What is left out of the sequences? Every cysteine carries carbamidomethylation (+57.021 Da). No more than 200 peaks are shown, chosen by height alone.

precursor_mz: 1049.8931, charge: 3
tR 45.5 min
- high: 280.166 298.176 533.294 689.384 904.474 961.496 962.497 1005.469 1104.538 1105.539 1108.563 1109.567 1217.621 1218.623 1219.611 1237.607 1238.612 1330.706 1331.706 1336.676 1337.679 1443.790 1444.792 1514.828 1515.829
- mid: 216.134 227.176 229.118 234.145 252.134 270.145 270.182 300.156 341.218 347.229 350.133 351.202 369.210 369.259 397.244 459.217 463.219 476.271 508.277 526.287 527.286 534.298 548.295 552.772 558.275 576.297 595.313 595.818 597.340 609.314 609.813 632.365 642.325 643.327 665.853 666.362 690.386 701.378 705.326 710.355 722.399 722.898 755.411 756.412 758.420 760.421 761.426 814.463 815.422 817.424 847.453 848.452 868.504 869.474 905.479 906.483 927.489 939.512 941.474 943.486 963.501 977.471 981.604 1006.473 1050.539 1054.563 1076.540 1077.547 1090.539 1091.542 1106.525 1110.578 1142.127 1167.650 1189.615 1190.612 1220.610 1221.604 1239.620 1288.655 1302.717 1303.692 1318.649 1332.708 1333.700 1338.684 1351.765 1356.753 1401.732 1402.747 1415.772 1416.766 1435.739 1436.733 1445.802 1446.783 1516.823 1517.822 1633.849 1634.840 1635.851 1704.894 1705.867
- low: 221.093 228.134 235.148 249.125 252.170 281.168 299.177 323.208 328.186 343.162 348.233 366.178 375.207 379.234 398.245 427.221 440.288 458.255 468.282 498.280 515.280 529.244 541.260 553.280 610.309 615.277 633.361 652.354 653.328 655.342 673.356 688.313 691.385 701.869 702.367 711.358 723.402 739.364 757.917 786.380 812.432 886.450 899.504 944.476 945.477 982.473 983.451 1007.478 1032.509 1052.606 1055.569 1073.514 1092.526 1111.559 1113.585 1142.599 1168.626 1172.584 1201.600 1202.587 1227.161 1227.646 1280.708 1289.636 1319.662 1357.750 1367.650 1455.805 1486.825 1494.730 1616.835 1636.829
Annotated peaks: 961.496 y11, 1108.563 y12, 1514.828 b13, 1443.790 b12, 1330.706 b11, 1515.829 b13+i, 1217.621 b10, 1331.706 b11+i, 533.294 y5, 1104.538 b9, 1444.792 b12+i, 689.384 y7, 1237.607 y13, 904.474 y10, 962.497 y11+i, 1218.623 b10+i, 1336.676 y14, 1109.567 y12+i, 280.166 PTV-H2O internal, 1105.539 b9+i, 1238.612 y13+i, 298.176 PTV internal, 1337.679 y14+i, 1005.469 b8, 1516.823 b13+2i, 760.421 y8, 1332.708 b11+2i, 234.145 y2, 1633.849 y17, 847.453 y9, 252.134 APT-H2O internal, 1445.802 b12+2i, 526.287 PTVVE internal, 347.229 y3, 690.386 y7+i, 905.479 y10+i, 1634.840 y17+i, 1006.473 b8+i, 397.244 PTVV internal, 1110.578 y12+2i, 534.298 y5+i, 963.501 y11+2i, 665.853 b11(2+), 1076.540 a9, 761.426 y8+i, 632.365 y6, 848.452 y9+i, 1239.620 y13+2i, 1635.851 y17+2i, 609.314 b10(2+), 1338.684 y14+2i, 270.145 APT internal, 1435.739 y15, 476.271 y4, 350.133 b3, 229.118 VE internal, 300.156 GEL internal, 609.813 b10(2+)+i, 1517.822 b13+3i, 1302.717 a11, 216.134 y2-H2O, 943.486 y11-H2O, 552.772 b9(2+), 722.399 b12(2+), 977.471 a8, 463.219 b4, 1704.894 y18, 227.176 LL internal, 906.483 y10+2i, 527.286 PTVVE internal+i, 1077.547 a9+i, 722.898 b12(2+)+i, 1436.733 y15+i, 817.424 y17(2+), 576.297 b5, 1333.700 b11+3i, 1007.478 b8+2i, 673.356 PTVVEF internal, 944.476 y11-NH3, 691.385 y7+2i, 221.093 b2, 529.244 YEHV internal, 515.280 y5-H2O, 228.134 AGV internal, 739.364 b6, 945.477 y11-NH3+i, 328.186 VVE internal, 398.245 PTVV internal+i, 281.168 PTV-H2O internal+i, 299.177 PTV internal+i, 235.148 y2+i, 757.917 b13(2+), 366.178 EHV internal, 343.162 GVGE internal, 723.402 b12(2+)+2i, 348.233 y3+i, 1486.825 a13
Ranking:
* YGELLYEHVLLLAPTVVEFGGSAGVGELSK (firm, 99%)
Monoisotopic mass: 3146.6540 Da
Precursor mass error: +1.1 ppm
Backbone bonds with an ion: 25 of 29
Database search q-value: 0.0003
Order not fixed by the main ion series: Y1-G2, E7-H8, P14-T15, S29-K30

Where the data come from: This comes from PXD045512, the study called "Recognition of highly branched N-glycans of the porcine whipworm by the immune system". organism=Trichuris suis. The peptides come from proteins digested with trypsin. Source instrument: Q Exactive.